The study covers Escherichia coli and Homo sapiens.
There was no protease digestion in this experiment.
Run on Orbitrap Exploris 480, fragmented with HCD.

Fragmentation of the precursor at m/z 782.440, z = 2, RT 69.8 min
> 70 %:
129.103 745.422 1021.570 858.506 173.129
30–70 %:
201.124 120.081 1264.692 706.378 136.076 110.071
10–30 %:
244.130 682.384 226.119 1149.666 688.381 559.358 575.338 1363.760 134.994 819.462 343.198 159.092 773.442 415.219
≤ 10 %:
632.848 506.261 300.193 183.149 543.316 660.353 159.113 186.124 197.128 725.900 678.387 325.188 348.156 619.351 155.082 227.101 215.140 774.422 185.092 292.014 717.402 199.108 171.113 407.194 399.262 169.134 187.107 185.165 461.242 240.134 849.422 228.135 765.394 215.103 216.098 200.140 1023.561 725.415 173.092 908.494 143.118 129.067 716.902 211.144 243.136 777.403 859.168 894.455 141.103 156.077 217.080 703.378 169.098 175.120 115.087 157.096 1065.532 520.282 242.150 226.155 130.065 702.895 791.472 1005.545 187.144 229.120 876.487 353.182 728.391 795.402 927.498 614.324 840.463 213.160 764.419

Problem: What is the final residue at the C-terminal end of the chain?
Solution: The residue is leucine or isoleucine (L/I).

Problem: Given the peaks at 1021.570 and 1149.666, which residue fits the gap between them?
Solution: Measured gap 128.096 versus residue mass 128.095: a match to lysine (K).

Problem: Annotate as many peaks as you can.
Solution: 559.358 (y5), 745.422 (y7), 858.506 (y8), 1021.570 (y9), 1149.666 (y10), 575.338 (y10++), 1264.692 (y11), 632.848 (y11++), 1363.760 (y12), 682.384 (y12++), 201.124 (b2), 300.193 (b3), 415.219 (b4), 543.316 (b5), 706.378 (b6), 819.462 (b7), 876.487 (b8), 660.353 (b12++), 716.902 (b13++), 728.391 (y7-NH3), 173.129 (a2), 678.387 (a6), 791.472 (a7), 773.442 (precursor-H2O++), 143.118 (internal IG-CO), 171.113 (internal IG), 185.165 (internal IV-CO), 187.107 (internal VD-CO), 213.160 (internal IV), 215.103 (internal VD), 217.080 (internal ES), 244.130 (internal DK), 343.198 (internal VDK), 407.194 (internal DKY), 506.261 (internal VDKY), 136.076 (imm. Y), 717.402 (b13++ isotope)

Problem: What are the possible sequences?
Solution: SIVDKYIGESARLI (0.99)

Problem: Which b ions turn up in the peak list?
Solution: b2, b3, b4, b5, b6, b7, b8, b12 and b13.

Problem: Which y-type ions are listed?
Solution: y5, y7, y8, y9, y10, y11 and y12.